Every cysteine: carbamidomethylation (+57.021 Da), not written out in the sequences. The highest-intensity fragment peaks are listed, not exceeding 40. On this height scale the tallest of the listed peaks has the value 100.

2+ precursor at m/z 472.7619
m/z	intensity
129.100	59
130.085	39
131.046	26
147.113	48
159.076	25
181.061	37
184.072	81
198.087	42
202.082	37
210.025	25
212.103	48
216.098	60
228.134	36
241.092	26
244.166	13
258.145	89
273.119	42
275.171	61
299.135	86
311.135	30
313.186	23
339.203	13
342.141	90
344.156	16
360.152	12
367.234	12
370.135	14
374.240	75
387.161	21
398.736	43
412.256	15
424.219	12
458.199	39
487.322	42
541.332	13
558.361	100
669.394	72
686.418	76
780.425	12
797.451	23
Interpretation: [Carbamyl]-SQQALVQK - good
Mods: carbamylation on the N-terminus | Calculated monoisotopic mass: 943.5087 Da | Protein's organism: Homo sapiens | Measured neutral mass: 943.509 Da | Residues the ladder does not order: none
Fragment ions: 558.36 (y5), 258.15 (y2-17), 686.42 (y6), 374.24 (y3), 669.39 (y6-17), 275.17 (y2), 147.11 (y1), 487.32 (y4), 458.20 (b4), 130.09 (y1-17), 228.13 (int(VQ)), 241.09 (b2-18), 131.05 (b1), 797.45 (y7-17), 313.19 (int(QAL)), 387.16 (b3), 412.26 (int(QALV)), 370.14 (b3-17), 541.33 (y5-17), 244.17 (y4^2)

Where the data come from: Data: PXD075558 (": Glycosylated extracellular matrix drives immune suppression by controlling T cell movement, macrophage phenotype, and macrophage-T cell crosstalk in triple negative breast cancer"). The sample is from Homo sapiens. The digesting enzyme was trypsin. Acquisition was done on Q Exactive.